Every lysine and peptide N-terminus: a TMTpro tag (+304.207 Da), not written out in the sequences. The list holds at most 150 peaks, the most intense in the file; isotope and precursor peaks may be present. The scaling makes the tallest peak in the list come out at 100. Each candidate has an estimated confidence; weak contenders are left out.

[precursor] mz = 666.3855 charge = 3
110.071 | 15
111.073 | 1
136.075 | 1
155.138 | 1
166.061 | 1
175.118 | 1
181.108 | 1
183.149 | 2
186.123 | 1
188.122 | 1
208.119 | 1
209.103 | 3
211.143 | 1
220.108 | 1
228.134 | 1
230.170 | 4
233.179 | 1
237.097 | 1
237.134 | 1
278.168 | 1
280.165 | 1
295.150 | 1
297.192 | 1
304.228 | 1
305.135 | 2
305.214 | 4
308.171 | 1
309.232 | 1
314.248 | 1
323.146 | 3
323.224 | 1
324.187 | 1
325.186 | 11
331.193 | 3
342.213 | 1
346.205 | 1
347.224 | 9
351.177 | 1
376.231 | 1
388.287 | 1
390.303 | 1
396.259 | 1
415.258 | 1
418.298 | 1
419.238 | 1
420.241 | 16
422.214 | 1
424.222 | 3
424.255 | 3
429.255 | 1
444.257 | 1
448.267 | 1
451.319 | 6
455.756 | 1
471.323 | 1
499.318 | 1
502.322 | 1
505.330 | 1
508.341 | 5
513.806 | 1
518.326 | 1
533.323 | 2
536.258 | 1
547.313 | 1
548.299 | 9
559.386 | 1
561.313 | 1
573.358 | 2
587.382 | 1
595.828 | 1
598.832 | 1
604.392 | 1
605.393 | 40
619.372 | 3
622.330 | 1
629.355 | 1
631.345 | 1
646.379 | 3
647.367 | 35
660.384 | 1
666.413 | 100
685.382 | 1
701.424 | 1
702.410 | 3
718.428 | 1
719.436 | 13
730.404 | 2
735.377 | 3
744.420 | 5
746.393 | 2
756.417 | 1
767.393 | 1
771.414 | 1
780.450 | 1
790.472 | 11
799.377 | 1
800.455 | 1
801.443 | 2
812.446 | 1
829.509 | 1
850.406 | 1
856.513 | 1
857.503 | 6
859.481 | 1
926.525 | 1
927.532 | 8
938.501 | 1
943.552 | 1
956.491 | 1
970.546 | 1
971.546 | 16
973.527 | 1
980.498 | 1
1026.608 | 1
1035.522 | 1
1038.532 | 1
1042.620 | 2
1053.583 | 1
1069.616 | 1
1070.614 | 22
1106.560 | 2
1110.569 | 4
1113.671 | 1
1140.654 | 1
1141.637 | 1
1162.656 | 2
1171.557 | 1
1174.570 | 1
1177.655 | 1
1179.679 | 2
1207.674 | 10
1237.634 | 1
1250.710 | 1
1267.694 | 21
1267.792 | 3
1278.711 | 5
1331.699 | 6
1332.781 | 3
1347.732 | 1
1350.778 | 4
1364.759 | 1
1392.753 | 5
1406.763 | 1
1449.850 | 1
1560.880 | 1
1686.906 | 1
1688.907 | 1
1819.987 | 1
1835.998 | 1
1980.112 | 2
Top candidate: N(+0.98)QVPINVHANPGK
Est. probability: 99%
Chemical formula: C76[13C]14H147N21[15N]4O25; Calculated monoisotopic mass: 1996.1351 Da; Precursor error: -0.2 ppm; Explained intensity: 56%; Bond coverage: 12 of 12; Protein match: Myomesin-1 (Myom1, Q62234); Protein positions: 294-306; Measured neutral mass: 1996.135 Da
Fragment matches:
ion	m/z
y1	451.319
y2	508.341
y3	605.393
y4	719.436
y5	790.472
y6	927.532
y7	1026.608
y7²⁺	513.806
y10	1350.778
y11	1449.850
b1	420.241
b2	548.299
b3	647.367
b4	744.420
b5	857.503
b6	971.546
b7	1070.614
b8	1207.674
b9	1278.711
b10	1392.753
y3-H2O	587.382
y4-H2O	701.424
y4-NH3	702.410
y6-NH3²⁺	455.756
y12-NH3	1560.880
b3-H2O	629.355
b7-NH3	1053.583
b8-NH3²⁺	595.828
b9-NH3²⁺	631.345
a3	619.372
a5	829.509
a6	943.552
a7	1042.620
a8	1179.679
a9	1250.710
a10	1364.759
precursor-H2O³⁺	660.384
internal HA-CO	181.108
internal PI-CO	183.149
internal HA	209.103
internal PI	211.143
internal QV	228.134
internal VH	237.134
internal VHA	308.171
internal HAN	323.146
internal QVP	325.186
internal NVH	351.177
internal NVHA	422.214
internal VPIN	424.255
internal PINVH	561.313
Imm-H	110.071
whole tag	305.214
Imm-H 13C	111.073

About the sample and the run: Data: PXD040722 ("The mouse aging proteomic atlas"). The material is from Mus musculus. Sample conditions: strain: C57BL/6J; genotype: wild type; mixed in run: ages 6, 15, 24 and 30 months. The peptides come from proteins digested with trypsin. What were the spectra measured on? Orbitrap Fusion Lumos.